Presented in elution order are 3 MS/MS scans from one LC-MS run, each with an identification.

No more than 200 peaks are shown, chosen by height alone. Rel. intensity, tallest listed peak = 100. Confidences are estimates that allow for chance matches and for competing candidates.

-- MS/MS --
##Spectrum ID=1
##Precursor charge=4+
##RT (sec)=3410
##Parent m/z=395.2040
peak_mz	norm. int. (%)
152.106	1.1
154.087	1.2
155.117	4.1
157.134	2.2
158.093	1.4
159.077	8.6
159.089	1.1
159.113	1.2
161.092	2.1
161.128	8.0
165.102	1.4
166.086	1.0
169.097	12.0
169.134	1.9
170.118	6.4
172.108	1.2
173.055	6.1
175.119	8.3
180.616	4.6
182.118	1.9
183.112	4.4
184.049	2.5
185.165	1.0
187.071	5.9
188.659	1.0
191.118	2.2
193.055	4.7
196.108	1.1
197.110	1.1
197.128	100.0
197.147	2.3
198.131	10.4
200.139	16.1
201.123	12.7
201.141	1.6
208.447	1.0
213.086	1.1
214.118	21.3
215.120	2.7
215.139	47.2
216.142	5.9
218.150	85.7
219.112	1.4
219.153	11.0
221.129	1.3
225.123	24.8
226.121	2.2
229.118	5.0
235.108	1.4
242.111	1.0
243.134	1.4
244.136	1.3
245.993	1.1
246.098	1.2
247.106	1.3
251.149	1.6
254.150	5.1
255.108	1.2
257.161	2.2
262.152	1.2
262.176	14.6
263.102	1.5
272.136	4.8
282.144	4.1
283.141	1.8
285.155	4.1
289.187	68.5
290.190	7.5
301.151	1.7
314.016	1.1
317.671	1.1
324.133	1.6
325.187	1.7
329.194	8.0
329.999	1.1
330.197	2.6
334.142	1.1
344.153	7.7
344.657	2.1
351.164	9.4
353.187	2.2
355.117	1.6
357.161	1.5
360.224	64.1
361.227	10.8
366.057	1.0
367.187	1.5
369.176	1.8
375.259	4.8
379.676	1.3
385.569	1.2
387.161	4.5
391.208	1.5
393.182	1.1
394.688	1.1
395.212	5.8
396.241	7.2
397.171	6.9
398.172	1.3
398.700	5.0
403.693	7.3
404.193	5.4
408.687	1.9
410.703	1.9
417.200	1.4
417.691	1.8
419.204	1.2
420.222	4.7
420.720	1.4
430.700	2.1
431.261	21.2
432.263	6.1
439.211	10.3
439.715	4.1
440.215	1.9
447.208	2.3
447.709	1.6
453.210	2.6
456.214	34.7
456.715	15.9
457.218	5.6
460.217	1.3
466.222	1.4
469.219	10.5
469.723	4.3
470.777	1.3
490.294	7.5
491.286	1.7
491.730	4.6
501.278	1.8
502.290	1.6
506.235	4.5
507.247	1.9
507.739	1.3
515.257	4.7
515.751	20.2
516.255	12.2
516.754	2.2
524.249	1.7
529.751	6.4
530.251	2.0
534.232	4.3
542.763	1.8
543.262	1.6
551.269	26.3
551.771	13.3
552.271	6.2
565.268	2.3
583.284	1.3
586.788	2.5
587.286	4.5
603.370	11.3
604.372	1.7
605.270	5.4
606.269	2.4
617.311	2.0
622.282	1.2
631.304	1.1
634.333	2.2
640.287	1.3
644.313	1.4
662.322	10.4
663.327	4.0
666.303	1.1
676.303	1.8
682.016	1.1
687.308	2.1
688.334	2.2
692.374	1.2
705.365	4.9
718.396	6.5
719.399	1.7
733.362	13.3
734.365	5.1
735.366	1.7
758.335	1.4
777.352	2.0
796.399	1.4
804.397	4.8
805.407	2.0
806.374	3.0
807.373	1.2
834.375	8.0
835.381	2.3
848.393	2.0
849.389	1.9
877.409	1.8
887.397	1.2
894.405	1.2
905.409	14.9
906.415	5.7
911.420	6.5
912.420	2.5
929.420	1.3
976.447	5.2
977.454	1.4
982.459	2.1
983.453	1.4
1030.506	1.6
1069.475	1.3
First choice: EIGDKDRDFAAAAAK
How sure: 90%
Fragment ions: [(218.150, "y2"), (289.187, "y3"), (360.224, "y4"), (180.616, "y4++"), (431.261, "y5"), (325.187, "y7++"), (243.134, "b2"), (200.139, "y2-H2O"), (201.123, "y2-NH3"), (225.123, "b2-H2O"), (282.144, "b3-H2O"), (397.171, "b4-H2O"), (640.287, "b6-H2O"), (796.399, "b7-H2O"), (398.700, "b7-H2O++"), (911.420, "b8-H2O"), (456.214, "b8-H2O++"), (529.751, "b9-H2O++"), (565.268, "b10-H2O++"), (215.139, "a2"), (173.055, "internal-GD"), (191.118, "internal-FA-CO"), (214.118, "internal-AAA"), (219.112, "internal-FA"), (235.108, "internal-DF-CO"), (263.102, "internal-DF"), (272.136, "internal-DR"), (285.155, "internal-AAAA"), (301.151, "internal-GDK"), (334.142, "internal-DFA"), (387.161, "internal-DRD"), (419.204, "internal-RDF"), (515.257, "internal-DKDR"), (534.232, "internal-DRDF"), (201.141, "y2-H2O 13C"), (215.120, "internal-AAA 13C"), (216.142, "a2 13C"), (219.153, "y2 13C"), (290.190, "y3 13C"), (361.227, "y4 13C"), (398.172, "b4-H2O 13C"), (432.263, "y5 13C"), (456.715, "b8-H2O++ 13C"), (457.218, "b8-H2O++ 13C2"), (530.251, "b9-H2O++ 13C"), (912.420, "b8-H2O 13C")]

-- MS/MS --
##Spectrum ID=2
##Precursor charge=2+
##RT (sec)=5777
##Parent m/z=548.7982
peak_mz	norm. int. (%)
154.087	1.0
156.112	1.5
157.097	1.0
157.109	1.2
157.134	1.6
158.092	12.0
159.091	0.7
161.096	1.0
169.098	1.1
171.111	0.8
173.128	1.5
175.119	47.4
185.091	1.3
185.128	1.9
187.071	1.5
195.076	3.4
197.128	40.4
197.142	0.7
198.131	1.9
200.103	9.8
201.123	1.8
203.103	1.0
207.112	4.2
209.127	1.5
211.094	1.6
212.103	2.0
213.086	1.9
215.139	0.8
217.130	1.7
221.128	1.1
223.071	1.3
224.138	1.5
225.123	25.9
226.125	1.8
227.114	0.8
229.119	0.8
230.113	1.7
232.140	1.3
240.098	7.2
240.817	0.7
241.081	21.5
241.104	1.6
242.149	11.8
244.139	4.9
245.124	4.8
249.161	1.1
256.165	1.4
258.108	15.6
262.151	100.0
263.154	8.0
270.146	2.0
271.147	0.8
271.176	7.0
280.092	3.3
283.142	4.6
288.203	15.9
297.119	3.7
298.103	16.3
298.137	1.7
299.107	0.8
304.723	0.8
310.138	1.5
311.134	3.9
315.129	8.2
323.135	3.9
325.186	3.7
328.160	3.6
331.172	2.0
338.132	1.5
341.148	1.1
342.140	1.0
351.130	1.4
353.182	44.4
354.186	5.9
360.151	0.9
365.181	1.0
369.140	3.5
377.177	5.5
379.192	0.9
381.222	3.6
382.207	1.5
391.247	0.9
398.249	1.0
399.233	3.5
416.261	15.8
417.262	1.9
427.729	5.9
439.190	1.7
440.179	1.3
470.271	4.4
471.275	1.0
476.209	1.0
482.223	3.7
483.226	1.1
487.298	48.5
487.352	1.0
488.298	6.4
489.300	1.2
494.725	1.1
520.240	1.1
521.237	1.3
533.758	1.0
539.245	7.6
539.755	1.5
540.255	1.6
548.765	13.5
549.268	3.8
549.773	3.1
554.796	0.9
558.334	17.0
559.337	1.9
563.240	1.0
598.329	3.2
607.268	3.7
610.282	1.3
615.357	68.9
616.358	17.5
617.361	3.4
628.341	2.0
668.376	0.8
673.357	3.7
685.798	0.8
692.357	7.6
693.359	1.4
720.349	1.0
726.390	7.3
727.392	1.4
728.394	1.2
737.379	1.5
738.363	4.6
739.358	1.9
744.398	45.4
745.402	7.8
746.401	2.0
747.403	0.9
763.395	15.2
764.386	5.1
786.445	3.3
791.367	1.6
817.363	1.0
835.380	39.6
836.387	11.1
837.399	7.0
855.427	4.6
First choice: (pyro)-QLQEGAAQLR
How sure: 90%
Fragment ions: [(175.119, "y1"), (288.203, "y2"), (416.261, "y3"), (487.298, "y4"), (558.334, "y5"), (615.357, "y6"), (744.398, "y7"), (225.123, "b2"), (353.182, "b3"), (482.223, "b4"), (539.245, "b5"), (610.282, "b6"), (157.109, "y1-H2O"), (158.092, "y1-NH3"), (271.176, "y2-NH3"), (398.249, "y3-H2O"), (399.233, "y3-NH3"), (470.271, "y4-NH3"), (598.329, "y6-NH3"), (726.390, "y7-H2O"), (855.427, "y8-NH3"), (427.729, "y8-H2O++"), (207.112, "b2-H2O"), (521.237, "b5-H2O"), (791.367, "b8-H2O"), (197.128, "a2"), (325.186, "a3"), (187.071, "internal-EG"), (200.103, "internal-AQ"), (230.113, "internal-QE-CO"), (240.098, "internal-QE-H2O"), (242.149, "internal-LQ"), (258.108, "internal-QE"), (297.119, "internal-QEG-H2O"), (315.129, "internal-QEG"), (328.160, "internal-GAAQ"), (198.131, "a2 13C"), (226.125, "b2 13C"), (241.104, "internal-QE-H2O 13C"), (354.186, "b3 13C"), (417.262, "y3 13C"), (471.275, "y4-NH3 13C"), (483.226, "b4 13C"), (488.298, "y4 13C"), (489.300, "y4 13C2"), (559.337, "y5 13C"), (616.358, "y6 13C"), (617.361, "y6 13C2"), (727.392, "y7-H2O 13C"), (728.394, "y7-H2O 13C2"), (745.402, "y7 13C"), (746.401, "y7 13C2"), (747.403, "y7 13C3")]

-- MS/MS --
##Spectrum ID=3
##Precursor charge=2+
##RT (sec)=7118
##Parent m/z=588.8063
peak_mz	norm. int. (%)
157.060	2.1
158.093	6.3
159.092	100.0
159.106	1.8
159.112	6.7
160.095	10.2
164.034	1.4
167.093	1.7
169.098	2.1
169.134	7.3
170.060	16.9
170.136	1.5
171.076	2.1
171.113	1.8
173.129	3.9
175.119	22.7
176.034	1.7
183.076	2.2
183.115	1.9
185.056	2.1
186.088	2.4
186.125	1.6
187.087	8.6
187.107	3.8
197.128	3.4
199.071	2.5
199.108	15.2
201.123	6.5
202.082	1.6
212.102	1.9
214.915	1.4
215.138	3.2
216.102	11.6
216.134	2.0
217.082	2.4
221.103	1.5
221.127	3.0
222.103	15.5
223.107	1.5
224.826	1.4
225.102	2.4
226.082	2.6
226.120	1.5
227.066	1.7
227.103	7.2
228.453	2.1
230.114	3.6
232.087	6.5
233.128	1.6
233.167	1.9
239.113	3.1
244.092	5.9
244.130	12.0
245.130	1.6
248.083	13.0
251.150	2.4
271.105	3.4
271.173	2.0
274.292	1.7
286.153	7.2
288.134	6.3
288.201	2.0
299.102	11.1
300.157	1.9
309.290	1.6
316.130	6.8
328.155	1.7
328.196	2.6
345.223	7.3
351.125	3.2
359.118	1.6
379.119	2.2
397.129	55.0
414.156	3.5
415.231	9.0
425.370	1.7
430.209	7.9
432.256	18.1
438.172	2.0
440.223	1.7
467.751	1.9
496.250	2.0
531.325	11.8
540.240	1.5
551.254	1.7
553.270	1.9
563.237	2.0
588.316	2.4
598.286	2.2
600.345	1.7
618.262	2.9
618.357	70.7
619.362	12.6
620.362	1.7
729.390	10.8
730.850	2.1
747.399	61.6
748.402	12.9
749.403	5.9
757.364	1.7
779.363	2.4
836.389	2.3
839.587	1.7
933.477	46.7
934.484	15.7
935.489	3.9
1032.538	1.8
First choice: SGVWESVSGLR
How sure: 99%
Fragment ions: [(175.119, "y1"), (288.201, "y2"), (345.223, "y3"), (432.256, "y4"), (531.325, "y5"), (618.357, "y6"), (747.399, "y7"), (933.477, "y8"), (1032.538, "y9"), (244.130, "b3"), (430.209, "b4"), (158.093, "y1-NH3"), (271.173, "y2-NH3"), (328.196, "y3-NH3"), (415.231, "y4-NH3"), (600.345, "y6-H2O"), (729.390, "y7-H2O"), (226.120, "b3-H2O"), (216.134, "a3"), (159.112, "internal-SV-CO"), (169.098, "internal-SV-H2O"), (171.113, "internal-GL"), (187.107, "internal-SV"), (199.071, "internal-ES-H2O"), (217.082, "internal-ES"), (286.153, "internal-VW"), (288.134, "internal-WE-CO"), (316.130, "internal-WE"), (159.092, "immonium W"), (160.095, "immonium W 13C"), (245.130, "b3 13C"), (619.362, "y6 13C"), (620.362, "y6 13C2"), (748.402, "y7 13C"), (749.403, "y7 13C2"), (934.484, "y8 13C"), (935.489, "y8 13C2")]

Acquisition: The material is from Mus musculus. The study built a mouse with a hemagglutinin (HA) tag inserted specifically into the short dystrophin product Dp71, to follow native Dp71 expression in the brain. Anti-HA pull-downs were used to find Dp71 binding partners in synaptic and glial complexes. The one run deposited comes from the tag-insertion (transgenic) mouse. Protein cleavage by trypsin. Tandem mass spectra were obtained on Q Exactive by means of HCD fragmentation.